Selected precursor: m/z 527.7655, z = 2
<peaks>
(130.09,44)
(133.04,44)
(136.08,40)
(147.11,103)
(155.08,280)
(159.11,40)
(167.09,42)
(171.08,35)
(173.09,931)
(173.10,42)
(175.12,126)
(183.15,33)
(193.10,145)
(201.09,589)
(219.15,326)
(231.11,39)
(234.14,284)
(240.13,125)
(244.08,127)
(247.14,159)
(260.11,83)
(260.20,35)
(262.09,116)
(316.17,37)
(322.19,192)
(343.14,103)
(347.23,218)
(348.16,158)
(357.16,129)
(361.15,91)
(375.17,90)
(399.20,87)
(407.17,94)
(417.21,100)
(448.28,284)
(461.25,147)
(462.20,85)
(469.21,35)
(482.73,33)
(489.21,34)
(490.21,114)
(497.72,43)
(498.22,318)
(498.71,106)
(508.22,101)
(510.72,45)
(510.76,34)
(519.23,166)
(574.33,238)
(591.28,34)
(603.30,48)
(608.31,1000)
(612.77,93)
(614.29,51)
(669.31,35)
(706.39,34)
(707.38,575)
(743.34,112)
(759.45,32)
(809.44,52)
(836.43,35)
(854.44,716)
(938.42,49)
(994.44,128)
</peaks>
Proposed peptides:
* AEFVC[Carbamidomethyl]TISK	99%
Modified residues: carbamidomethylation on C5
Molecular formula: C46H75N11O15S
Calculated mass: 1053.5165 Da
Error: -0.0 ppm
Explained intensity: 66%
Protein: Titin (Ttn, A2ASS6)
Measured neutral mass: 1053.516 Da
Stretches of unproven order: A1-E2
Peak identities: y1-NH3 = 130.09, imm. C(cam) = 133.04, y1 = 147.11, a2 = 173.09, b2 = 201.09, int FV-CO = 219.15, y2 = 234.14, int C[Carbamidomethyl]T-H2O = 244.08, int FV = 247.14, int VC[Carbamidomethyl] = 260.11, int C[Carbamidomethyl]T = 262.09, int VC[Carbamidomethyl]T-H2O = 343.14, y3 = 347.23, b3 = 348.16, int C[Carbamidomethyl]TI-H2O = 357.16, int VC[Carbamidomethyl]T = 361.15, int C[Carbamidomethyl]TI = 375.17, int FVC[Carbamidomethyl] = 407.17, y4 = 448.28, int C[Carbamidomethyl]TIS = 462.20, int FVC[Carbamidomethyl]T = 508.22, y5-NH3 = 591.28, y5 = 608.31, y6 = 707.38, y7-H2O = 836.43, y7 = 854.44

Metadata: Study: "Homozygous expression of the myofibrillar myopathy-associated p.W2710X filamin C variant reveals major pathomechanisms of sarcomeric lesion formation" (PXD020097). The sample comes from Mus musculus. Sample details: material: soleus muscle fiber sarcoplasm, laser-microdissected; extract: tryptic digest. For digestion, trypsin was used. Tandem mass spectra were obtained on Q Exactive.